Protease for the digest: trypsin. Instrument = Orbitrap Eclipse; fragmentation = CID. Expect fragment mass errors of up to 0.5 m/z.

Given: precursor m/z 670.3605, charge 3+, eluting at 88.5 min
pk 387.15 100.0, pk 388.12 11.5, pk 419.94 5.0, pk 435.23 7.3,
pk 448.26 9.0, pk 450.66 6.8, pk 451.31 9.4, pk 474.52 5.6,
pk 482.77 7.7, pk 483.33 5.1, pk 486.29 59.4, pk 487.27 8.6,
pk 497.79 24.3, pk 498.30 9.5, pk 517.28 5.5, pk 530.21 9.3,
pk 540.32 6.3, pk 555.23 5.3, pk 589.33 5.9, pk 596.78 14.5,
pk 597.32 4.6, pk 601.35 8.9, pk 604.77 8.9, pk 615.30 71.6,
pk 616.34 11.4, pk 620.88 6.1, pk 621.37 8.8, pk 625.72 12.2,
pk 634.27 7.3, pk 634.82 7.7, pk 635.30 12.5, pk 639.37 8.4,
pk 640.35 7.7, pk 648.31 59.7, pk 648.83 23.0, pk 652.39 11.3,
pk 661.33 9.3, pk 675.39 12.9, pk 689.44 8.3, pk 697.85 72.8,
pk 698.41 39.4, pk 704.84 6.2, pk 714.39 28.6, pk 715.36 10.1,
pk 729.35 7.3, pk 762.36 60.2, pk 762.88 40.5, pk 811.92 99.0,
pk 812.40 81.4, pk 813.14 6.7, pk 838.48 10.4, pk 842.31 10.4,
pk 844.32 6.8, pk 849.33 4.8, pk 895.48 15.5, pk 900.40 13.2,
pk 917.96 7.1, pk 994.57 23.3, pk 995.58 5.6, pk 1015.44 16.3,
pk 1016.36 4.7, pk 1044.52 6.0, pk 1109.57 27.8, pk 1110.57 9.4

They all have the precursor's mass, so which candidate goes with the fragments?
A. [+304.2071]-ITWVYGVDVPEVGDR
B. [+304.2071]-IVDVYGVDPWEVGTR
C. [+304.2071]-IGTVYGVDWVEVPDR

Option C. Ion matches (b and y): 1 for A, 5 for B and 12 for C.

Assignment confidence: 0.99
Marked peaks: y3 at 387.15, y3 isotope at 388.12, y7 2+ at 450.66, y4 at 486.29, y4 isotope at 487.27, b7 2+ at 497.79, b8 2+ at 555.23, y5-H2O at 597.32, y5 at 615.30, y5 isotope at 616.34, b9-H2O 2+ at 639.37, b9 2+ at 648.31, b4 at 675.39, b10 2+ at 697.85, y6 at 714.39, y6 isotope at 715.36, b11 2+ at 762.36, b12 2+ at 811.92, b5 at 838.48, b6 at 895.48, y7 at 900.40, b14 2+ at 917.96, b7 at 994.57, b7 isotope at 995.58, y8 at 1015.44, y8 isotope at 1016.36, b8 at 1109.57, b8 isotope at 1110.57